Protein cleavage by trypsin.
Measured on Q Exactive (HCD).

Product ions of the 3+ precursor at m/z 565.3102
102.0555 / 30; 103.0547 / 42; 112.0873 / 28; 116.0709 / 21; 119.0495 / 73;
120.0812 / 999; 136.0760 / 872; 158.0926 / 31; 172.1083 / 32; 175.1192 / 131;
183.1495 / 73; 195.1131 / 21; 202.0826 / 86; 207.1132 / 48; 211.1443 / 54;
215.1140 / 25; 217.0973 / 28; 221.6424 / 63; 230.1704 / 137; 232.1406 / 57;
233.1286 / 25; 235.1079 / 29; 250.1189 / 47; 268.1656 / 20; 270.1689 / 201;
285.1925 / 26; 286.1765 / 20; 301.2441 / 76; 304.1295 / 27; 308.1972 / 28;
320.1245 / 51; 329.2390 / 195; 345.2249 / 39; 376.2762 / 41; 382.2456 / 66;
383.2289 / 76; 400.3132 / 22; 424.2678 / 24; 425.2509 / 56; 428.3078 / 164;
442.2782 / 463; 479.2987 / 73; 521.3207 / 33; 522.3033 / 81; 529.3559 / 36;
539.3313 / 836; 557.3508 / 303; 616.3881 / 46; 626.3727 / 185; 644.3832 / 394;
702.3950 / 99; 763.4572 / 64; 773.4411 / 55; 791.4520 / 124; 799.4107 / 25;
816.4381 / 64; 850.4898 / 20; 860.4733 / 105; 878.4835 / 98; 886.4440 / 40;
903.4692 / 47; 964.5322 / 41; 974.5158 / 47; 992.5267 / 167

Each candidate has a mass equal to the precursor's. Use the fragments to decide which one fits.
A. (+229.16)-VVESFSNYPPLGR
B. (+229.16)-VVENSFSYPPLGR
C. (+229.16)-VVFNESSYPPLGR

The answer is A. Tally of matched b and y ions: 17 for A, 12 for B and 11 for C.

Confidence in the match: very strong, 99%
Matched peaks: imm. E 102.06, imm. R-17 112.09, imm. F 120.08, imm. Y 136.08, y1-17 158.09, y1 175.12, internal PL-28 183.15, internal PP 195.11, internal SN 202.08, internal SF-28 207.11, internal PL 211.14, y2-17 215.11, internal SF-18 217.10, y4^2 221.64, intact tag 230.17, y2 232.14, internal SF 235.11, internal PLG 268.17, y5^2 270.17, a1 301.24, internal PPL 308.20, b1 329.24, y3 345.22, a2 400.31, y4-18 424.27, y4-17 425.25, b2 428.31, y4 442.28, y5-17 522.30, a3 529.36, y5 539.33, b3 557.35, a4 616.39, b4-18 626.37, b4 644.38, y6 702.40, a5 763.46, b5-18 773.44, b5 791.45, y7-17 799.41, y7 816.44, a6 850.49, b6-18 860.47, b6 878.48, y8-17 886.44, y8 903.47, a7 964.53, b7-18 974.52, b7 992.53